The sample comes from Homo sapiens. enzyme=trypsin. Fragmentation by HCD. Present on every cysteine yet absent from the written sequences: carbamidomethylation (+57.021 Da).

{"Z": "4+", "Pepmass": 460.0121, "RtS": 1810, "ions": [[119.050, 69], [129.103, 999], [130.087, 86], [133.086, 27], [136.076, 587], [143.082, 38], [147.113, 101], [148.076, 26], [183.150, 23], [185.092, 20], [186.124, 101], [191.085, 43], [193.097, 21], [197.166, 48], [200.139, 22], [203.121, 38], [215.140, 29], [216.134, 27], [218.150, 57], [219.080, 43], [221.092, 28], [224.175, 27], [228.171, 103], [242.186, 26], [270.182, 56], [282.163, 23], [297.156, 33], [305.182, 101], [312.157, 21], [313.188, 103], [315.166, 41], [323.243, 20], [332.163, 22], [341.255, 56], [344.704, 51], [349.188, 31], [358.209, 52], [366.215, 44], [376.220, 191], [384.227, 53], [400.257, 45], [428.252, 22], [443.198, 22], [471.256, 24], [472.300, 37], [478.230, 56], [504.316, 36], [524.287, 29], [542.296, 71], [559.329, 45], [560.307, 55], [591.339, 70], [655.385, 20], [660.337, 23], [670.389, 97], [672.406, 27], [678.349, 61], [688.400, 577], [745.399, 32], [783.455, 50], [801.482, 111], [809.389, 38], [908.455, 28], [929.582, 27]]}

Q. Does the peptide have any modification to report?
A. No.

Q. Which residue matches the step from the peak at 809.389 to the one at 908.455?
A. The observed gap, 99.066, agrees with the residue mass of valine (V), 99.068.

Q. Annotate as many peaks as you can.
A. y1 = 147.113, y2 = 218.150, y3 = 305.182, y4 = 376.220, y5 = 504.316, y7 = 688.400, y7++ = 344.704, y8 = 801.482, y9 = 929.582, b2 = 221.092, b3 = 349.188, b4 = 478.230, b6 = 678.349, b7 = 809.389, b8 = 908.455, y1-H2O = 129.103, y1-NH3 = 130.087, y2-H2O = 200.139, y4-H2O = 358.209, y7-H2O = 670.389, b3-NH3 = 332.163, b6-H2O = 660.337, a2 = 193.097, internal PS = 185.092, internal GK = 186.124, internal SM-CO = 191.085, internal SK = 216.134, internal SM = 219.080, internal VK = 228.171, internal KI = 242.186, internal GKE-H2O = 297.156, internal PSK = 313.188, internal GKE = 315.166, internal VKI = 341.255, internal PSKA = 384.227, internal GKEL = 428.252, internal PSKAS = 471.256, internal MVKI = 472.300, internal PSKASA = 542.296, immonium Y = 136.076

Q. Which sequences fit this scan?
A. {"YGKELSMVKIPSKASAK": "near certain"}